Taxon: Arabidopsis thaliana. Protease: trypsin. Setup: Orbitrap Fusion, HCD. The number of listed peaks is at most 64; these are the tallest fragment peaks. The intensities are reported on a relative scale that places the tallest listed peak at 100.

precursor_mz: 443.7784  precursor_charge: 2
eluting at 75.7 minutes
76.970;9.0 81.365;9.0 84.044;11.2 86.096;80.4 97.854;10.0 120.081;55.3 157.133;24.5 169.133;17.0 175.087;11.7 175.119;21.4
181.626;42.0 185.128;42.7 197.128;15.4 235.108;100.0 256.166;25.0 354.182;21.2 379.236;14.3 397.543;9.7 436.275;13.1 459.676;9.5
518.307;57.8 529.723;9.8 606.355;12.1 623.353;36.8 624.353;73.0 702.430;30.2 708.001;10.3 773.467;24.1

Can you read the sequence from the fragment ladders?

Precursor (2+) at m/z 443.7784: neutral mass 885.542 Da.

Beginning at water plus a proton (19.018), read the y ions from the C-terminus:
y1 175.119: +156.101 = R
y(n) 518.307: +343.188 = an unresolved gap
y(n) 702.430: +184.123 = possibly A + L/I (order not shown)
y(n) 773.467: +71.037 = A
Mass difference, last y ion to MH+: 113.08 = L/I

b ions, from the N-terminus, starting at a proton (1.007):
b2 185.128: +184.121 = possibly A + L/I (order not shown)
b3 256.166: +71.038 = A

b 256.166 plus y 518.307 differs from the neutral mass plus two protons by 113.08 = L/I

That gives LAAL<gap 343.188>R; these steps do not settle the rest. L = Leu or Ile.

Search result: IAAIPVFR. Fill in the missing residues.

PVF weighs 343.190, for the gap of 343.188.
Total: 885.544 Da calculated, 885.542 Da from the precursor.

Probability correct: 0.95
Identified fragments: 86.10 (L/I immonium); 518.31 (y4); 120.08 (F immonium); 185.13 (b2); 702.43 (y6); 256.17 (b3); 157.13 (a2); 773.47 (y7); 175.12 (y1); 169.13 (int(PV-CO)); 197.13 (int(PV))